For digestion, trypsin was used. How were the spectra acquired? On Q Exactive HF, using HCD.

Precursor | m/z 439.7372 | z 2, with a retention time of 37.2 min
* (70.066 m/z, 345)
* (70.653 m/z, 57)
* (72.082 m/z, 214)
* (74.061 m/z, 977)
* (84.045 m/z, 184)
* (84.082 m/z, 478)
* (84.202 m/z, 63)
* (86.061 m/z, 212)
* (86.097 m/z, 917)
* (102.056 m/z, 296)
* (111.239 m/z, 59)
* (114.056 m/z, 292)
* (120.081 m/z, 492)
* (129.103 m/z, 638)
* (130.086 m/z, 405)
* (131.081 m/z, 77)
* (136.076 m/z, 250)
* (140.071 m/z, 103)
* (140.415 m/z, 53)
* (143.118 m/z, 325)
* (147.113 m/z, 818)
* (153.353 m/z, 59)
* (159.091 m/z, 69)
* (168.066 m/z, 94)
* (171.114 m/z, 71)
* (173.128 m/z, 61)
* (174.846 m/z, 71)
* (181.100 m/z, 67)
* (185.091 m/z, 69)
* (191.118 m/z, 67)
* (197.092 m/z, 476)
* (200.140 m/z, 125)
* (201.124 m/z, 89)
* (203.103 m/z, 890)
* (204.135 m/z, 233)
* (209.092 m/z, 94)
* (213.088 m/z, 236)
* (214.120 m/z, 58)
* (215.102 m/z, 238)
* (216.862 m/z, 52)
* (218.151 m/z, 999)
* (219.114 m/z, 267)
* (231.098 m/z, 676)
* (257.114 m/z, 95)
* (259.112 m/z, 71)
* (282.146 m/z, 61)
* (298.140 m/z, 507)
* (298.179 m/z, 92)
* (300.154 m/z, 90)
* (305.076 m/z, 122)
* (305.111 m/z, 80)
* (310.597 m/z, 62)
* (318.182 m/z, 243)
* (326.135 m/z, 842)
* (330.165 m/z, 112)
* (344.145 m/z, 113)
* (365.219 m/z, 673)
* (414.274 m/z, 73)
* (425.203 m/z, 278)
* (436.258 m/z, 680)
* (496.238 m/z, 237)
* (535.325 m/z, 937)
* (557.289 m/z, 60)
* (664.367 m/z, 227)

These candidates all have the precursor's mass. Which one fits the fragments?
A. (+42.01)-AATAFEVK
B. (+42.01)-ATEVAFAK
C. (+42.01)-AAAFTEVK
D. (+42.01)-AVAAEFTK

B, that is, (+42.01)-ATEVAFAK.

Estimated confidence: 0.99
Fragment matches: 218.151: y2 | 74.061: imm. T | 535.325: y5 | 203.103: internal TE-CO | 326.135: b3-H2O | 147.113: y1 | 436.258: y4 | 231.098: internal TE | 365.219: y3 | 129.103: y1-H2O | 120.081: imm. F | 84.082: imm. K-NH3 | 197.092: b2-H2O | 130.086: y1-NH3 | 143.118: internal VA-CO | 102.056: imm. E | 114.056: b1 | 425.203: b4-H2O | 219.114: internal AF | 318.182: internal VAF | 215.102: b2 | 496.238: b5-H2O | 213.088: internal TE-H2O | 664.367: y6 | 72.082: imm. V | 86.061: a1 | 84.045: imm. E-H2O | 200.140: y2-H2O | 344.145: b3 | 330.165: internal TEV | 300.154: internal EVA | 201.124: y2-NH3 | 171.114: internal VA | 191.118: internal AF-CO | 282.146: internal EVA-H2O